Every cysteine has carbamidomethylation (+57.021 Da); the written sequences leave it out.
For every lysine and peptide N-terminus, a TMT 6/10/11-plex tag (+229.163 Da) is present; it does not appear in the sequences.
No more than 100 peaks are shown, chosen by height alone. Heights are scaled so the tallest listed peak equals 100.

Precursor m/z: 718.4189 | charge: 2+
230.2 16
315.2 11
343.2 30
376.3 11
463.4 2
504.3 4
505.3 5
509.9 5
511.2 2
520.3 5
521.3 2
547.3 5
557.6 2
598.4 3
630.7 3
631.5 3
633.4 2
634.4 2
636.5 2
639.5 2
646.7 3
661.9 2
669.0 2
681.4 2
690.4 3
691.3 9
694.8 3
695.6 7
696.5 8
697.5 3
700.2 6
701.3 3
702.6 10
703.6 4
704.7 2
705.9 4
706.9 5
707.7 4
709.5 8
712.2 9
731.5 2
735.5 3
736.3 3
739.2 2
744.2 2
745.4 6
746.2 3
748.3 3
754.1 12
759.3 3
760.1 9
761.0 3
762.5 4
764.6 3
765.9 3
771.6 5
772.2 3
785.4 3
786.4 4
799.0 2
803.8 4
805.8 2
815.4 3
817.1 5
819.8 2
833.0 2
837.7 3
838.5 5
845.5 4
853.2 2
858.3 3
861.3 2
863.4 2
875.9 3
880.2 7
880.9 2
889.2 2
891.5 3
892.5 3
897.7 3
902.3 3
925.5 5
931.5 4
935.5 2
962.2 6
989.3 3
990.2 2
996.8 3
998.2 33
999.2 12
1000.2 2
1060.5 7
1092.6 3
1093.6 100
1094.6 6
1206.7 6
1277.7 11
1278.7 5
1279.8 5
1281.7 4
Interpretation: LPASFWEK
Estimated confidence: very high
Mass error: -3.1 ppm; Explained intensity: 35%; Bond coverage: 6 of 7; Precursor neutral mass: 1434.823 Da; Cleavage: one end was not made by the enzyme; Order not fixed by the main ion series: P2-A3
Assigned peaks: y1 at 376.3, y2 at 505.3, y3 at 691.3, y4 at 838.5, y5 at 925.5, y7 at 1093.6, b1 at 343.2, b4 at 598.4, b5 at 745.4, b6 at 931.5, b7 at 1060.5, a1 at 315.2, b5 isotope at 746.2, y7 isotope at 1094.6

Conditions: Species of origin: Rattus norvegicus. Conditions of this sample: strain: Han Wistar (RjHan:WI); time: 12 weeks on diet; diet: CDAA and CSAA animals mixed in one TMT plex. Digested with trypsin. Peptides were fragmented with CID and the spectra were recorded on Orbitrap Fusion Lumos. Fragment m/z values are accurate only to about 0.5.